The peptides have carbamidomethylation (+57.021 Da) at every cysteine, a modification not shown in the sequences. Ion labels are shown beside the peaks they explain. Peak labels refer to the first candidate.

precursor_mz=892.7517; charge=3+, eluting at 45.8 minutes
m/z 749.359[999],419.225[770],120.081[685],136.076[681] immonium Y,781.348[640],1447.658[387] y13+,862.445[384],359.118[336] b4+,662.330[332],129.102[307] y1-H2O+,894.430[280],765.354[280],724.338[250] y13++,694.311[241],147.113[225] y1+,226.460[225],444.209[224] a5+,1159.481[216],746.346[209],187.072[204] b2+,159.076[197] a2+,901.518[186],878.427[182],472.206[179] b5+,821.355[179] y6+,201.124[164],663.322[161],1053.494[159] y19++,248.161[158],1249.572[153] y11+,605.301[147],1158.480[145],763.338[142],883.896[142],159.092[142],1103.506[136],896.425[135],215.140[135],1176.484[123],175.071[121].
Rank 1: DADGIVTLTLDDPTGSANVMNEHYK
Reliability: 90%
Chemical formula: C113H178N30O43S; Precursor mass error: -1.9 ppm; Matched intensity: 32%; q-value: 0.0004; Neutral mass: 2675.233 Da; Residues whose order the peaks leave open: D1-A2, D3-G4, T7-D12, P13-T14, G15-V19, M20-Y24

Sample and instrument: The sample: organism: Mycobacterium smegmatis; material: cell lysate immunoprecipitate; treatment: anti-FLAG pull-down; time: 12 h growth. Enzyme used for proteolysis: trypsin. Acquired on orbitrap with HCD.